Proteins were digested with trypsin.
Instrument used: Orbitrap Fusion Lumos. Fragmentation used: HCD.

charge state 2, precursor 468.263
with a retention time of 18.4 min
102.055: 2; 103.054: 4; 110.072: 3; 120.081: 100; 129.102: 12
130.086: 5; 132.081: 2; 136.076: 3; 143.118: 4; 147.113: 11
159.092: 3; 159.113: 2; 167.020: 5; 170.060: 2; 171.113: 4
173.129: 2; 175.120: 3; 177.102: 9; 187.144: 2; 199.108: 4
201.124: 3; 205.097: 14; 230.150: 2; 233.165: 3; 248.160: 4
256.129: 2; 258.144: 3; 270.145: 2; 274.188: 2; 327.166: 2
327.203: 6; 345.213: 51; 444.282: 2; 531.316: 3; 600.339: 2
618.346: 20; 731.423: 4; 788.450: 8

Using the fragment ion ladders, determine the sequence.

At charge 2+, a precursor m/z of 468.263 gives a neutral mass of 934.511 Da.

For the y series, read from the C-terminus and start from water plus a proton (19.018):
y1 147.113: +128.095 = K
y2 248.160: +101.047 = T
y3 345.213: +97.053 = P
y4 444.282: +99.069 = V
y5 531.316: +87.034 = S
y6 618.346: +87.030 = S
y7 731.423: +113.077 = L/I
y8 788.450: +57.027 = G
Whole peptide (MH+) minus the last y ion: 147.07 = F

Assigned peptide FGISSVPTK, theoretical mass 934.512 Da. These steps cannot tell L from I.

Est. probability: 0.99
What each peak is:
120.08: immonium F
345.21: y3
618.35: y6
205.10: b2
129.10: y1-H2O
147.11: y1
177.10: a2
788.45: y8
327.20: y3-H2O
130.09: y1-NH3
199.11: int PT
248.16: y2
143.12: int GI-CO
171.11: int GI
731.42: y7
531.32: y5
258.14: int GIS
201.12: int IS
173.13: int IS-CO
444.28: y4
230.15: y2-H2O
600.34: y6-H2O